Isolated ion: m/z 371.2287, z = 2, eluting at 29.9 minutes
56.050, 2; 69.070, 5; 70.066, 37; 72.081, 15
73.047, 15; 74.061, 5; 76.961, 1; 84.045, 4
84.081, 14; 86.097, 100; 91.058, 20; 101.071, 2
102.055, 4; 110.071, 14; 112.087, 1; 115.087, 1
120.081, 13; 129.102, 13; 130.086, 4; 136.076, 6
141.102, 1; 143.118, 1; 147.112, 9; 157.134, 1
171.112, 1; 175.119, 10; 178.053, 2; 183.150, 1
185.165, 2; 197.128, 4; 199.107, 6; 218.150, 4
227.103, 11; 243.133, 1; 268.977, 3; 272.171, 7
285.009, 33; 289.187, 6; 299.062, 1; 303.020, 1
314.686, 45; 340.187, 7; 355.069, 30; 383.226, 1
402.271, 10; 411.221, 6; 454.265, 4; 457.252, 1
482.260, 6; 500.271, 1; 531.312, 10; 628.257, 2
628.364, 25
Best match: IPELAAK (confidence 0.99)
Modified residues: none | Calculated monoisotopic mass: 740.4432 Da | Species: Amycolatopsis mediterranei | Observed mass: 740.443 Da | Residues whose order the peaks leave open: none
Identified fragments:
70.066 P immonium
84.045 E-H2O immonium
84.081 K-NH3 immonium
86.097 L/I immonium
102.055 E immonium
129.102 y(1)-H2O
130.086 y(1)-NH3
147.112 y(1)
183.150 a(2)
199.107 internal PE-CO
218.150 y(2)
227.103 internal PE
243.133 internal EL
289.187 y(3)
314.686 y(6)++
340.187 b(3)
402.271 y(4)
411.221 internal PELA
482.260 internal PELAA
531.312 y(5)
628.364 y(6)

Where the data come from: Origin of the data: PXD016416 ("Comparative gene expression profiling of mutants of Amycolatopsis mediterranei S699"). The specimen is from Amycolatopsis mediterranei S699. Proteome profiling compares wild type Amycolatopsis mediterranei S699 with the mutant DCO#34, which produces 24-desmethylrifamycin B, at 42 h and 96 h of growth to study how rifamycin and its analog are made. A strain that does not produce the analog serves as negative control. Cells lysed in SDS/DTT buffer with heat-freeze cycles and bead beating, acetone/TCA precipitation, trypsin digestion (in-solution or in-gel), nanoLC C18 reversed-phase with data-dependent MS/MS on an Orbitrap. Experimental condition: material: cells. Proteolytic enzyme: trypsin. Analysis was carried out on Q Exactive.